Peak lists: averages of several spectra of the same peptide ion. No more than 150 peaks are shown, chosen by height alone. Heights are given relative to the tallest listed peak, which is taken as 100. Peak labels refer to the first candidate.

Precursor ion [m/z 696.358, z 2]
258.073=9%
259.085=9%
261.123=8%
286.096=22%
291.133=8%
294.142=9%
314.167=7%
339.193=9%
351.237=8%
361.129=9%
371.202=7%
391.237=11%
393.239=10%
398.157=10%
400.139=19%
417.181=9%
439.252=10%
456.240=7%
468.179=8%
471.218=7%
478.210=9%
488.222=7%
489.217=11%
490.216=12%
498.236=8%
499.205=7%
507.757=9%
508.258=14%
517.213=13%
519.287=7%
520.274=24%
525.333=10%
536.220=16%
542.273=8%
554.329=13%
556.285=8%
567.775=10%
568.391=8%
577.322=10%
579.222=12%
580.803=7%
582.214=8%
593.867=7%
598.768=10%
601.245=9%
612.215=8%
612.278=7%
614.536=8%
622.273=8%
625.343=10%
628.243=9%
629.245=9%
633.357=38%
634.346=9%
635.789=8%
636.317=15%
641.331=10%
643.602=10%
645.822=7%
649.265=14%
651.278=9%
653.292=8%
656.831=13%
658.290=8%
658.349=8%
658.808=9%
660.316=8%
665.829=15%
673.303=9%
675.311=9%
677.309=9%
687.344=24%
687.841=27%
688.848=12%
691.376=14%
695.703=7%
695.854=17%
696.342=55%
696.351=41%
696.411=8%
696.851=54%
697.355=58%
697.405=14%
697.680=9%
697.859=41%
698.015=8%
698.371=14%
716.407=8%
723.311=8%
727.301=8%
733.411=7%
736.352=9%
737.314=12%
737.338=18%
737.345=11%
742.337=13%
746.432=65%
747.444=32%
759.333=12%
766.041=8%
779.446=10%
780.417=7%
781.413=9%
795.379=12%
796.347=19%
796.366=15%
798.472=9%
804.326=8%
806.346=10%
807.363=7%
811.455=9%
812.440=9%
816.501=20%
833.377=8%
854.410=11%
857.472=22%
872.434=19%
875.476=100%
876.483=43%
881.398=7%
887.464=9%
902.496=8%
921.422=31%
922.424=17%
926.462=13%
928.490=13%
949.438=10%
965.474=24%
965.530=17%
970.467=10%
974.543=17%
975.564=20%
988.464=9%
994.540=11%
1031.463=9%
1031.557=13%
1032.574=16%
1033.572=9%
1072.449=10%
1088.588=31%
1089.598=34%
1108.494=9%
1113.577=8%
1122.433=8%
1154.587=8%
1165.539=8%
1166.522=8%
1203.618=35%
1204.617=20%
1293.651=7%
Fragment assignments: 875.476 y7, 746.432 y6, 697.355 parent++ 2nd isotope, 696.851 parent++ isotope, 876.483 y7 isotope, 696.351 parent++, 697.859 parent++ 3rd isotope, 633.357 y5, 1203.618 y11, 1089.598 y10 isotope, 747.444 y6 isotope, 1088.588 y10, 687.841 parent-NH3++, 687.344 parent-H2O++, 520.274 y4, 286.096 b3-H2O, 857.472 y7-H2O, 1204.617 y11 isotope, 872.434 b9, 400.139 b5-H2O, 974.543 y8, 1032.574 y9 isotope, 1031.557 y9, 517.213 b6, 759.333 b8, 391.237 y3, 489.217 a6, 854.410 b9-H2O, 361.129 b4, 1033.572 y9 2nd isotope, 628.243 b7-H2O, 507.757 y9-NH3++, 261.123 y2-NH3, 645.822 y12++, 499.205 b6-H2O
Interpretation: TSDGGVELLELMK
Reliability: 99%
Elemental formula: C59H102N14O22S | Theoretical neutral mass: 1390.7014 Da | Cleavages seen: 10 of 12

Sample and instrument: The sample is from Zea mays. Fragmentation was done with CID.